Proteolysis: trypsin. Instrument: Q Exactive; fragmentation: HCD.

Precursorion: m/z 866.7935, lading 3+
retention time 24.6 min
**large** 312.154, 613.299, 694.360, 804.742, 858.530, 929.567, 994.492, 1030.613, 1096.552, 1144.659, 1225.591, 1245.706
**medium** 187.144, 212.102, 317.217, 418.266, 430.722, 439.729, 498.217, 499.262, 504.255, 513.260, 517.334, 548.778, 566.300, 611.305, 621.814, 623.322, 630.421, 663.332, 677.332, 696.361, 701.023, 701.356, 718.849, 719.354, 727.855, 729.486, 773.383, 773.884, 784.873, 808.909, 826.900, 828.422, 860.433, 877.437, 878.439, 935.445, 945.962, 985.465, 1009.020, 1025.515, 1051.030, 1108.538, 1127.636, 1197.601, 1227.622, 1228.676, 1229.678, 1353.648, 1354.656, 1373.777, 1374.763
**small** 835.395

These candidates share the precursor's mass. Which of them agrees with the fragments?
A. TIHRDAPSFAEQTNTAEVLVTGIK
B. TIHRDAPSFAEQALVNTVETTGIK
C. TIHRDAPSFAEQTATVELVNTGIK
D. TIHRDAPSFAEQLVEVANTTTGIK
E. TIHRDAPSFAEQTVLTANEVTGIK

Answer: A (TIHRDAPSFAEQTNTAEVLVTGIK). Count the b and y ions that match: 27 for A, 16 for B, 18 for C, 16 for D and 19 for E.

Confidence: 0.99
Fragment assignments:
187.144  a2
317.217  y3
418.266  y4
430.722  b8-18(2+)
439.729  b8(2+)
504.255  b9-18(2+)
513.260  b9(2+)
517.334  y5
548.778  b10(2+)
613.299  b11(2+)
623.322  b5
630.421  y6
677.332  b12(2+)
694.360  b6
718.849  b13-18(2+)
719.354  b13-18(2+) 13C
727.855  b13(2+)
729.486  y7
784.873  b14(2+)
826.900  b15-17(2+)
835.395  b15(2+)
858.530  y8
860.433  b8-18
878.439  b8
929.567  y9
935.445  b17(2+)
1025.515  b9
1030.613  y10
1096.552  b10
1127.636  y11-17
1144.659  y11
1197.601  a11
1225.591  b11
1228.676  y12-17
1229.678  y12-17 13C
1245.706  y12
1353.648  b12
1354.656  b12 13C
1373.777  y13